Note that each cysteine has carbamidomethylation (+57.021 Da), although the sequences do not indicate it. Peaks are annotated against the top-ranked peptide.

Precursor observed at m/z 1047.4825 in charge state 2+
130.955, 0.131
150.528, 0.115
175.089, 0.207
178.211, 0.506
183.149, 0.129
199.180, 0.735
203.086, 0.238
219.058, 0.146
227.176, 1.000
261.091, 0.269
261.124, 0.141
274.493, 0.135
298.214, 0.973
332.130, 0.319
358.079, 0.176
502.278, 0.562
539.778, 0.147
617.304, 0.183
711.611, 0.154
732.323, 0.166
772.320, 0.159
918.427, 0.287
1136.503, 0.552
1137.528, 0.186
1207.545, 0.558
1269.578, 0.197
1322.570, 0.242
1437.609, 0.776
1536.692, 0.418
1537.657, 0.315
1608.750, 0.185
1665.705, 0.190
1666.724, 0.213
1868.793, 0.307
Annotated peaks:
| m/z | ion |
|---|---|
| 502.278 | y4 |
| 617.304 | y5 |
| 732.323 | y6 |
| 918.427 | y8 |
| 1136.503 | y10 |
| 1207.545 | y11 |
| 1322.570 | y12 |
| 1437.609 | y13 |
| 1665.705 | y15 |
| 227.176 | b2 |
| 298.214 | b3 |
| 199.180 | a2 |
| 175.089 | int(AM-CO) |
| 203.086 | int(AM) |
| 261.091 | int(ME) |
| 332.130 | int(AME) |
First choice: IIAMEVDDASMSVDDHFAK
Confidence in the match: 0.99
Mods: none
Calculated monoisotopic mass: 2092.9445 Da
Cleavages seen: 11 of 18
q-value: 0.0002
Neutral mass: 2092.950 Da

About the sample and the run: Species in the dataset: Spodoptera frugiperda and Trichoplusia ni. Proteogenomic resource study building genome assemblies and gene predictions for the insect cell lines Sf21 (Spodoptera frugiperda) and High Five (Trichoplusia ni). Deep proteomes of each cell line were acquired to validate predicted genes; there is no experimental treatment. Conditions of this sample: strain: High Five; material: cells; extract: tryptic peptides, high pH reversed-phase prefractionated; method: MaxQuant Andromeda peak list, HCD FTMS. Protease: trypsin. Note that fragments of known charge are reported as if singly charged.